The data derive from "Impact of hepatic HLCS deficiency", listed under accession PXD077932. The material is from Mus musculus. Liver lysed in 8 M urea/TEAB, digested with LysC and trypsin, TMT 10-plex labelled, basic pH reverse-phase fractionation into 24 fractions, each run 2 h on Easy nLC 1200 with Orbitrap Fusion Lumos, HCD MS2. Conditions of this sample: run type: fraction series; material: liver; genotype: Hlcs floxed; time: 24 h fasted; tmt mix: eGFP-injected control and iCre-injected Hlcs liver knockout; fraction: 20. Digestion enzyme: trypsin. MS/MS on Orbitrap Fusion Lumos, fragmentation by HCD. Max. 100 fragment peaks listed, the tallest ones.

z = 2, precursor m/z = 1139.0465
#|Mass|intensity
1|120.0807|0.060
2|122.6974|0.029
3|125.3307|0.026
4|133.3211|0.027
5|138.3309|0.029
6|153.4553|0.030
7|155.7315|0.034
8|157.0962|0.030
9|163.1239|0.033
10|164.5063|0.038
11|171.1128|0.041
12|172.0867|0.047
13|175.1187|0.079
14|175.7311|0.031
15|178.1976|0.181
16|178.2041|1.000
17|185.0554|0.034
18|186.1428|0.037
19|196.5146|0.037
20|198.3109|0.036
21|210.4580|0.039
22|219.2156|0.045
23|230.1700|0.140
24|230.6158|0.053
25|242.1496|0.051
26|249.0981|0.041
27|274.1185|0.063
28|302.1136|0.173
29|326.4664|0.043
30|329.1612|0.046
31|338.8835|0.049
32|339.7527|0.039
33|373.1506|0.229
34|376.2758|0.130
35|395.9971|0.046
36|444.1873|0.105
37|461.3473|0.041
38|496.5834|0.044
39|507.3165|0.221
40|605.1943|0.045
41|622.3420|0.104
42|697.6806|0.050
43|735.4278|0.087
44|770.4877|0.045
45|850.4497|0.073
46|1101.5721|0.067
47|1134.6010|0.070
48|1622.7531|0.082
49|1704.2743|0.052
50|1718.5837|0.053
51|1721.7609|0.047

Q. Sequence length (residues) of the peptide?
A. The peptide is 19 residues long.

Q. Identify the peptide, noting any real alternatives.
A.
- DWAAVLGEADDGNLDLDMK[+229.1629], probability 99%

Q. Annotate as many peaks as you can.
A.
| m/z | ion |
|---|---|
| 373.1506 | b3 |
| 507.3165 | y2 |
| 302.1136 | b2 |
| 230.1700 | whole tag |
| 376.2758 | y1 |
| 444.1873 | b4 |
| 622.3420 | y3 |
| 735.4278 | y4 |
| 850.4497 | y5 |
| 1134.6010 | y8 |
| 274.1185 | a2 |
| 242.1496 | internal-AAV |
| 329.1612 | internal-WAA |

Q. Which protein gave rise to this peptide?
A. Melanoma inhibitory activity protein 2 (Mia2, Q91ZV0), residues 873 to 891.